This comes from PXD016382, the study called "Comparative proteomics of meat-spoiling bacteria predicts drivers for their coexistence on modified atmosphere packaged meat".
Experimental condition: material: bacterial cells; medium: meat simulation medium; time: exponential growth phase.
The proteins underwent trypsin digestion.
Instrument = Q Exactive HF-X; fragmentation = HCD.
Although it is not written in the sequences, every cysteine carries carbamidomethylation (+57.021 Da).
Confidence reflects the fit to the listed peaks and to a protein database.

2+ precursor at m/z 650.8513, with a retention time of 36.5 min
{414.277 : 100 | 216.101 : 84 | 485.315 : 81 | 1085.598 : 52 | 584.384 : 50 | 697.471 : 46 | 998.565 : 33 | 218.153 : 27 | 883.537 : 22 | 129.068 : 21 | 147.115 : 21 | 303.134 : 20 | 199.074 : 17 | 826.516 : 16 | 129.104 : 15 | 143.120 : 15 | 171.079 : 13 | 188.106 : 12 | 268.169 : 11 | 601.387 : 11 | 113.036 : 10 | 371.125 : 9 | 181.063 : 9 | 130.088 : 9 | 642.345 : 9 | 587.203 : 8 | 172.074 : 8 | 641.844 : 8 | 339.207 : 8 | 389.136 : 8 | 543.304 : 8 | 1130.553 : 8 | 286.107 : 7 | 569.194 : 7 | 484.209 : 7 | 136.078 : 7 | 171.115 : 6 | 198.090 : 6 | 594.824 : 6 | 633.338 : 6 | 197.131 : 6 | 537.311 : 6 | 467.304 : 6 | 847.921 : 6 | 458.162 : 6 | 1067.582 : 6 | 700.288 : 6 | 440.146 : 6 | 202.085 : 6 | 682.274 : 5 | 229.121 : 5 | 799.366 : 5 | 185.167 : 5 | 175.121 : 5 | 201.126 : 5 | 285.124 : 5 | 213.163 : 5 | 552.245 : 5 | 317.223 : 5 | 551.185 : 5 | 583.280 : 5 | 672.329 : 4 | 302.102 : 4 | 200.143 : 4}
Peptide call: TNSN[+0.9840]GEIVAPVAK
P(correct): 0.50
Next best: TNSN[+0.9840]GELVAPVAK - 0.50
I/L variants: identical fragment masses.
Precursor neutral mass: 1299.688 Da
What each peak is (first sequence): 129.104 y(1)-H2O, 130.088 y(1)-NH3, 143.120 int(VA-CO), 147.115 y(1), 171.115 int(VA), 185.167 int(IV-CO), 188.106 a(2), 197.131 int(PV), 198.090 b(2)-H2O, 199.074 b(2)-NH3, 200.143 y(2)-H2O, 201.126 y(2)-NH3, 202.085 int(NS), 213.163 int(IV), 216.101 b(2), 218.153 y(2), 268.169 int(VAP), 285.124 b(3)-H2O, 286.107 b(3)-NH3, 302.102 int(N[+0.9840]GE), 303.134 b(3), 317.223 y(3), 339.207 int(APVA), 389.136 int(SN[+0.9840]GE), 414.277 y(4), 458.162 b(5)-NH3, 485.315 y(5), 543.304 y(11)^2, 584.384 y(6), 587.203 b(6)-NH3, 641.844 parent-H2O^2, 642.345 parent-H2O^2 M+1, 697.471 y(7), 700.288 b(7)-NH3, 799.366 b(8)-NH3, 826.516 y(8), 883.537 y(9), 998.565 y(10), 1067.582 y(11)-H2O, 1085.598 y(11)